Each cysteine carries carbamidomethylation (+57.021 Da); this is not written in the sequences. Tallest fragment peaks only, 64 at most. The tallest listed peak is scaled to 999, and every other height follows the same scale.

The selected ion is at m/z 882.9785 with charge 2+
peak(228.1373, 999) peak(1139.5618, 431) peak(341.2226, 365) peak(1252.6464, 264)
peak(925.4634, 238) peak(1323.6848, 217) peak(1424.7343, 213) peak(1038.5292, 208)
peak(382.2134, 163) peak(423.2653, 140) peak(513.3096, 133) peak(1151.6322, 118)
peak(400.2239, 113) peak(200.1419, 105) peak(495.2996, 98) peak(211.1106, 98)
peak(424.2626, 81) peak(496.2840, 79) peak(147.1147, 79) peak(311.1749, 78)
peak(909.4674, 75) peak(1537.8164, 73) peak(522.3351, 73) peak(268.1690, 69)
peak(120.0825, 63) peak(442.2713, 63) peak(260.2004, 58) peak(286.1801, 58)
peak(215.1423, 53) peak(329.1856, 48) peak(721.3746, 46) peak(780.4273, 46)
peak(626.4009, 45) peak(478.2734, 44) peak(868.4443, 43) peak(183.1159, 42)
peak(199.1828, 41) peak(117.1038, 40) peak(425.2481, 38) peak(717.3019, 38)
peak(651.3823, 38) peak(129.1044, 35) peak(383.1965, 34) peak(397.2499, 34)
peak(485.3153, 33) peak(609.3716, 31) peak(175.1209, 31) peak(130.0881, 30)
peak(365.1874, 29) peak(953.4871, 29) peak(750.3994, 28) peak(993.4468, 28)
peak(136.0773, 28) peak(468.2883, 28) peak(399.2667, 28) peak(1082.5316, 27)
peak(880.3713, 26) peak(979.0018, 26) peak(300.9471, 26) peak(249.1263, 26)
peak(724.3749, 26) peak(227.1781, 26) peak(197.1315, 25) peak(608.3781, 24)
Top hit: INLTAITEEEEVYLK
Estimated probability: 99%
PTMs: none
Calculated mass: 1763.9193 Da
Measured neutral mass: 1763.942 Da
Peak identities:
147.11 y1
260.20 y2
423.27 y3
522.34 y4
651.38 y5
780.43 y6
909.47 y7
1139.56 y9
1252.65 y10
1323.68 y11
1424.73 y12
1537.82 y13
228.14 b2
341.22 b3
442.27 b4
513.31 b5
626.40 b6
129.10 y1-H2O
130.09 y1-NH3
211.11 b2-NH3
424.26 b4-H2O
425.25 b4-NH3
495.30 b5-H2O
496.28 b5-NH3
608.38 b6-H2O
609.37 b6-NH3
200.14 a2
485.32 a5
197.13 internal-LT-H2O
215.14 internal-LT
268.17 internal-LTA-H2O
286.18 internal-LTA
311.17 internal-NLT-H2O
329.19 internal-NLT
399.27 internal-LTAI
400.22 internal-NLTA
136.08 immonium Y

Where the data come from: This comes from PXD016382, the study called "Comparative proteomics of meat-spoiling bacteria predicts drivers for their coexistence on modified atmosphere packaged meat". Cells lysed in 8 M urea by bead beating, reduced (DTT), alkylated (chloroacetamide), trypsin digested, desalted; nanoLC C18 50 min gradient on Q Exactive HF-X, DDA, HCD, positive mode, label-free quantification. Recorded for this sample: material: bacterial cells; medium: meat simulation medium; time: exponential growth phase. enzyme=trypsin. Recorded with HCD fragmentation (instrument: Q Exactive HF-X).